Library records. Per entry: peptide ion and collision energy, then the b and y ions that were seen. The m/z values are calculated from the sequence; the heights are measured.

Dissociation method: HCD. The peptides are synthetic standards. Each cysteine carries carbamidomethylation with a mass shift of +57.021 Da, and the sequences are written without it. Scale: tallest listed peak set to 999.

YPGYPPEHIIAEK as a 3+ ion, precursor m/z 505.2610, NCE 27
<peaks>
147.113;45 (y1)
261.123;77 (b2)
276.155;18 (y2)
318.145;134 (b3)
347.193;34 (y3)
355.713;54 (y6++)
420.235;6 (y7++)
460.277;70 (y4)
468.761;57 (y8++)
471.211;54 (b8++)
481.208;43 (b4)
517.287;999 (y9++)
527.753;25 (b9++)
573.361;56 (y5)
578.261;11 (b5)
584.295;10 (b10++)
598.819;54 (y10++)
619.814;10 (b11++)
627.330;126 (y11++)
675.856;263 (y12++)
684.335;6 (b12++)
710.420;28 (y6)
804.356;20 (b7)
839.462;8 (y7)
936.515;79 (y8)
941.415;10 (b8)
1033.568;104 (y9)
1054.499;2 (b9)
1196.631;3 (y10)
1253.652;4 (y11)
</peaks>

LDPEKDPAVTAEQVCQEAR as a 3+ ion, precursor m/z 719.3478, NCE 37
<peaks>
175.119;273 (y1)
229.118;217 (b2)
246.156;397 (y2)
252.132;9 (y4++)
326.171;10 (b3)
332.148;46 (y5++)
375.199;149 (y3)
381.682;11 (y6++)
433.716;17 (b8++)
503.257;222 (y4)
533.774;14 (b10++)
569.293;74 (b11++)
583.309;20 (b5)
663.288;999 (y5)
681.328;16 (y12++)
698.336;126 (b6)
762.356;665 (y6)
795.388;21 (b7)
866.425;135 (b8)
890.415;463 (y7)
891.422;187 (b16++)
965.494;81 (b9)
1019.457;369 (y8)
1066.542;21 (b10)
1090.495;207 (y9)
1137.579;12 (b11)
1191.542;185 (y10)
1266.621;11 (b12)
1290.611;27 (y11)
1361.648;15 (y12)
1458.701;73 (y13)
1573.728;17 (y14)
</peaks>

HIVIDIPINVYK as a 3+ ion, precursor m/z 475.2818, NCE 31
<peaks>
147.113;209 (y1)
251.150;329 (b2)
310.176;117 (y2)
350.219;209 (b3)
367.216;530 (y6++)
409.245;23 (y3)
463.303;122 (b4)
523.287;207 (y4)
578.330;999 (b5)
636.372;200 (y5)
691.414;149 (b6)
733.424;657 (y6)
</peaks>

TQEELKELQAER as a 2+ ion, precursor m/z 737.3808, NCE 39
<peaks>
175.119;592 (y1)
230.114;999 (b2)
304.162;83 (y2)
359.156;365 (b3)
375.199;200 (y3)
437.243;82 (y7++)
488.199;137 (b4)
493.785;39 (y8++)
503.257;262 (y4)
558.306;15 (y9++)
601.283;19 (b5)
616.341;749 (y5)
745.384;909 (y6)
858.420;17 (b7)
873.479;890 (y7)
986.563;559 (y8)
1115.605;399 (y9)
1244.648;590 (y10)
</peaks>

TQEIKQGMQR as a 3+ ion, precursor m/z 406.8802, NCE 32
<peaks>
175.119;751 (y1)
230.114;289 (b2)
303.178;299 (y2)
359.156;86 (b3)
374.200;305 (y6++)
430.742;111 (y7++)
434.218;144 (y3)
458.731;392 (b8++)
491.239;954 (y4)
495.263;93 (y8++)
619.298;999 (y5)
747.393;427 (y6)
</peaks>

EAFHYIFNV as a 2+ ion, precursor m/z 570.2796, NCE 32
<peaks>
118.086;279 (y1)
232.129;275 (y2)
485.214;564 (b4)
648.278;999 (b5)
761.362;783 (b6)
908.430;265 (b7)
</peaks>

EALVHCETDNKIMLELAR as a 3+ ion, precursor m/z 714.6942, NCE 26
<peaks>
175.119;72 (y1)
201.087;156 (b2)
246.156;35 (y2)
314.171;236 (b3)
359.240;102 (y3)
413.239;67 (b4)
423.249;30 (y7++)
487.297;66 (y8++)
488.283;171 (y4)
544.318;460 (y9++)
550.298;87 (b5)
601.367;298 (y5)
601.832;28 (y10++)
649.296;104 (b11++)
652.356;91 (y11++)
705.838;581 (b12++)
710.329;58 (b6)
716.877;31 (y12++)
732.407;999 (y6)
771.358;113 (b13++)
796.892;301 (y13++)
827.900;27 (b14++)
839.372;73 (b7)
845.491;668 (y7)
865.422;744 (y14++)
914.956;283 (y15++)
940.419;123 (b8)
971.498;141 (y16++)
984.482;22 (b17++)
1055.446;199 (b9)
1169.489;97 (b10)
1297.584;24 (b11)
</peaks>

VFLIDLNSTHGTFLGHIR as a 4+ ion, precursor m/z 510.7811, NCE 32
<peaks>
175.119;69 (y1)
213.135;13 (y3++)
241.645;13 (y4++)
247.144;416 (b2)
248.150;52 (y6+++)
288.203;38 (y2)
298.187;13 (y5++)
346.526;9 (y9+++)
360.228;74 (b3)
425.262;44 (y3)
447.234;16 (y12+++)
450.756;15 (y8++)
482.283;198 (y4)
484.928;15 (y13+++)
519.286;163 (y9++)
523.271;32 (y14+++)
560.965;29 (y15+++)
569.809;65 (y10++)
570.806;20 (b10++)
595.367;82 (y5)
613.325;135 (y11++)
670.347;343 (y12++)
723.375;11 (b13++)
726.889;330 (y13++)
742.436;61 (y6)
784.402;999 (y14++)
840.944;317 (y15++)
843.484;62 (y7)
897.487;22 (y16++)
900.505;286 (y8)
902.498;38 (b8)
1037.564;137 (y9)
1138.612;34 (y10)
1225.644;30 (y11)
1339.687;10 (y12)
</peaks>

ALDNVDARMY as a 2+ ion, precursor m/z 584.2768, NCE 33
<peaks>
182.081;65 (y1)
185.128;314 (b2)
300.155;132 (b3)
313.122;39 (y2)
377.681;6 (y6++)
414.198;71 (b4)
428.220;9 (b8++)
469.223;99 (y3)
492.216;21 (y8++)
513.267;51 (b5)
540.260;750 (y4)
628.294;6 (b6)
655.287;999 (y5)
754.355;254 (y6)
855.432;47 (b8)
868.398;435 (y7)
983.425;947 (y8)
986.472;12 (b9)
1096.509;23 (y9)
</peaks>

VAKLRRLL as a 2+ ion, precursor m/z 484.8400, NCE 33
<peaks>
132.102;653 (y1)
171.113;410 (b2)
362.751;999 (b6++)
399.787;353 (y6++)
419.293;251 (b7++)
435.306;440 (y7++)
568.393;205 (b5)
798.567;253 (y6)
</peaks>

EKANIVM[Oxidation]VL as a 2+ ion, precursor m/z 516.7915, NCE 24
<peaks>
132.102;476 (y1)
231.170;775 (y2)
258.145;34 (b2)
328.192;79 (b6++)
329.182;33 (b3)
378.206;541 (y3)
401.710;999 (b7++)
443.225;116 (b4)
451.244;312 (b8++)
477.274;317 (y4)
556.309;212 (b5)
590.358;32 (y5)
655.377;297 (b6)
704.401;13 (y6)
775.438;43 (y7)
802.413;852 (b7)
901.481;474 (b8)
903.533;9 (y8)
</peaks>

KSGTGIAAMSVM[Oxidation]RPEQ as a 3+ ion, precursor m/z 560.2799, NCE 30
<peaks>
147.076;313 (y1)
216.134;16 (b2)
272.658;12 (b6++)
273.156;7 (b3)
276.119;14 (y2)
308.177;121 (b7++)
338.658;36 (y5++)
343.695;83 (b8++)
373.172;154 (y3)
388.192;138 (y6++)
431.225;89 (b5)
431.708;100 (y7++)
452.731;55 (b10++)
497.228;80 (y8++)
529.273;302 (y4)
544.309;300 (b6)
615.346;562 (b7)
653.834;136 (b13++)
676.308;999 (y5)
686.383;954 (b8)
766.882;167 (b15++)
775.377;366 (y6)
817.424;237 (b9)
862.409;729 (y7)
904.456;159 (b10)
993.449;148 (y8)
1003.524;29 (b11)
1064.486;36 (y9)
1135.523;14 (y10)
</peaks>

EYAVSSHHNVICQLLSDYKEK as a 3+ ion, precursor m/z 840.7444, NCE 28
<peaks>
147.113;240 (y1)
276.155;155 (y2)
293.113;536 (b2)
364.150;493 (b3)
404.250;173 (y3)
513.225;544 (b9++)
562.760;629 (b10++)
567.314;522 (y4)
619.302;510 (b11++)
642.319;287 (y10++)
682.341;150 (y5)
699.317;381 (b12++)
763.346;483 (b13++)
769.373;973 (y6)
819.888;405 (b14++)
873.946;141 (y14++)
876.430;117 (b15++)
882.457;999 (y7)
911.401;117 (b8)
977.460;183 (b17++)
985.991;156 (y16++)
995.541;519 (y8)
1029.507;788 (y17++)
1079.042;278 (y18++)
1114.560;662 (y19++)
1123.039;147 (b19++)
1124.512;351 (b10)
1237.596;265 (b11)
1283.630;420 (y10)
1396.714;181 (y11)
</peaks>